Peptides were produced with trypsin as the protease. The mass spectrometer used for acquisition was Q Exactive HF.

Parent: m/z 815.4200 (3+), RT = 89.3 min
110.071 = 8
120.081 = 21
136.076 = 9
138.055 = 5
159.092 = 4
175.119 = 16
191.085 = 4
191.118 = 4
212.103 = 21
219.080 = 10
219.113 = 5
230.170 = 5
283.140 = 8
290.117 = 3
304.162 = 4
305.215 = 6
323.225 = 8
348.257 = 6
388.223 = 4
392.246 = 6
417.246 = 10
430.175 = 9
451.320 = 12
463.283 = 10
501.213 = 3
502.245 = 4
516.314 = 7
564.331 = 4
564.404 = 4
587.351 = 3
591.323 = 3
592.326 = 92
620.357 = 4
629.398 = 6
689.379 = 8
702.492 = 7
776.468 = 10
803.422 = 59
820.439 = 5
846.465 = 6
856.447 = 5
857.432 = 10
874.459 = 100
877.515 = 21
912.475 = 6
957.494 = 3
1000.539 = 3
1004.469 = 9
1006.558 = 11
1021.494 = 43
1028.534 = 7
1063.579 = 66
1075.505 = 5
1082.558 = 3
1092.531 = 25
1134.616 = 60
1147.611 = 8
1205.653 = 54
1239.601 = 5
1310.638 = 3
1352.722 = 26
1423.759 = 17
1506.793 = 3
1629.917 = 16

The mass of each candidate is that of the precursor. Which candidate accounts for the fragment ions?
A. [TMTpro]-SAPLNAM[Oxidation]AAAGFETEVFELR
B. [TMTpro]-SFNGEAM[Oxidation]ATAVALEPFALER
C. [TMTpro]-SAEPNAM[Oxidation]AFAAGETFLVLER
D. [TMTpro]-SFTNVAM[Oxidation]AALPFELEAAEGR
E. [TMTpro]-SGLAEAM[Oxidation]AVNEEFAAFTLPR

Answer: C, [TMTpro]-SAEPNAM[Oxidation]AFAAGETFLVLER. Series b and y, matched ions: 5 for A, 5 for B, 23 for C, 4 for D and 3 for E.

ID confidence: 99%
Fragment ions: 120.081 imm F, 175.119 y1, 191.085 internal AM[Oxidation]-CO, 191.118 internal AF-CO, 212.103 internal PN, 219.080 internal AM[Oxidation], 219.113 internal AF, 283.140 internal PNA, 290.117 internal AM[Oxidation]A, 304.162 y2, 305.215 intact tag, 392.246 b1, 417.246 y3, 430.175 internal PNAM[Oxidation], 463.283 b2, 501.213 internal PNAM[Oxidation]A, 516.314 y4, 564.331 a3, 592.326 b3, 629.398 y5, 689.379 b4, 776.468 y6, 803.422 b5, 846.465 a6, 856.447 b6-H2O, 857.432 b6-NH3, 874.459 b6, 877.515 y7, 957.494 b7-CH4SO, 1004.469 b7-NH3, 1006.558 y8, 1021.494 b7, 1028.534 b8-CH4SO, 1063.579 y9, 1075.505 b8-NH3, 1092.531 b8, 1134.616 y10, 1205.653 y11, 1239.601 b9, 1310.638 b10, 1352.722 y12, 1423.759 y13, 1506.793 y14-CH4SO